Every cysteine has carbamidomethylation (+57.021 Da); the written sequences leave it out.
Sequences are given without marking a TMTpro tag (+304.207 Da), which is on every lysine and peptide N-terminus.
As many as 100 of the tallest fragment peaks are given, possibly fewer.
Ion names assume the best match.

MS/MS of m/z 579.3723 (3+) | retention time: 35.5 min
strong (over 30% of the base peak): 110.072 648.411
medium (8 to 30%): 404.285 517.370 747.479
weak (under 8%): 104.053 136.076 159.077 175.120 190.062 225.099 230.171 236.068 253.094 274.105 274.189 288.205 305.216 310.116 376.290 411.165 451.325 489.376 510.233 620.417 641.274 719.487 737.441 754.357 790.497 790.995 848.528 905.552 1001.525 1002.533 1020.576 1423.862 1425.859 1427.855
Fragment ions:
mz,ion
517.37,b2
404.29,b1
376.29,a1
305.22,cleaved tag
175.12,y1
274.19,y2
489.38,a2
Ranked matches: {"VIVLDKGEVR": "90%"}
Molecular formula: C66[13C]14H140N16[15N]4O21
Error: +5.6 ppm
Explained intensity: 24%
Cleavages seen: 4 of 9
Taxon: Mus musculus
Residues whose order the peaks leave open: V3-E8

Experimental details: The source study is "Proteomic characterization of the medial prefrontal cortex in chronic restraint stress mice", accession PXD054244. organism=Mus musculus. The sample: material: medial prefrontal cortex. For digestion, trypsin was used. Spectra were acquired on Orbitrap Fusion Lumos.